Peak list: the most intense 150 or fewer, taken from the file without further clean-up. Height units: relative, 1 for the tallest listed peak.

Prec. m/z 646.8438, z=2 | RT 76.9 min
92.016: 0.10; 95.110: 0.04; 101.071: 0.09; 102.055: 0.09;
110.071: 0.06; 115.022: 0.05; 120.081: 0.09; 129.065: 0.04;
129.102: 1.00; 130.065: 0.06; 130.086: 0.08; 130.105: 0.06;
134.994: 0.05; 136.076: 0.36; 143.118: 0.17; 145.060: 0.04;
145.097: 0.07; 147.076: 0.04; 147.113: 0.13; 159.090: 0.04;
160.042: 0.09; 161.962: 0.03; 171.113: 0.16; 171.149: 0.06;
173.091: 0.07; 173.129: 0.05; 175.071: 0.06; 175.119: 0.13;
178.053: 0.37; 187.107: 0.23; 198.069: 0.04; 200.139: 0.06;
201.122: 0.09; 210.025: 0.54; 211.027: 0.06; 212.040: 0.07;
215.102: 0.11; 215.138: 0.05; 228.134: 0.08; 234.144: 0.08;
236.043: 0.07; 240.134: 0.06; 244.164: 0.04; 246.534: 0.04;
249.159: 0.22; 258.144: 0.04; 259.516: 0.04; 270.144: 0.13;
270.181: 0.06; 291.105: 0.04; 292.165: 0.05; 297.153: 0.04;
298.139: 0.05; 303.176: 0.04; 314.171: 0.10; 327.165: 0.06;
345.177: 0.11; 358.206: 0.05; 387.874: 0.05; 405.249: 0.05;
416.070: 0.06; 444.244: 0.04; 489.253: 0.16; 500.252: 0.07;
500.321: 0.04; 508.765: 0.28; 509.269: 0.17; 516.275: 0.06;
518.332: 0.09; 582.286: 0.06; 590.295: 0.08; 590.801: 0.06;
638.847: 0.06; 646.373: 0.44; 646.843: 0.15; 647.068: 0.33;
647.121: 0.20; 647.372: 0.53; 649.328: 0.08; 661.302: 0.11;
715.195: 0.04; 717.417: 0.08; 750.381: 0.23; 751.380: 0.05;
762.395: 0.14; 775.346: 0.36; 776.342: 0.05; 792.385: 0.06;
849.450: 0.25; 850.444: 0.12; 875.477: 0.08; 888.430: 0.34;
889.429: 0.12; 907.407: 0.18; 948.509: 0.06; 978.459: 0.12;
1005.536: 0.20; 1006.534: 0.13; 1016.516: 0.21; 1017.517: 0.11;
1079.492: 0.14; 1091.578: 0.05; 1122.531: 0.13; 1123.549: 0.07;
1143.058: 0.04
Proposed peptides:
- LYKINGDWQR, 0.99
Mods: none
Formula: C59H89N17O16
Mass error: +4.4 ppm
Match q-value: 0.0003
Organism: Homo sapiens
Residues the ladder does not order: G6-D7
Peaks accounted for: Q immonium 101.071, Y immonium 136.076, W immonium 159.090, y1 175.119, a2 249.159, y2 303.176, b3 405.249, y3 489.253, y8-NH3++ 500.252, b4-H2O 500.321, y8++ 508.765, y8++ isotope 509.269, b4 518.332, y9++ 590.295, y9++ isotope 590.801, prec++ 646.843, y5 661.302, y6 775.346, y7 888.430, y7 isotope 889.429, y8 1016.516, y8 isotope 1017.517

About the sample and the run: The study's record names Homo sapiens and Mus musculus. The peptides result from digestion with trypsin. These spectra were measured on Q Exactive.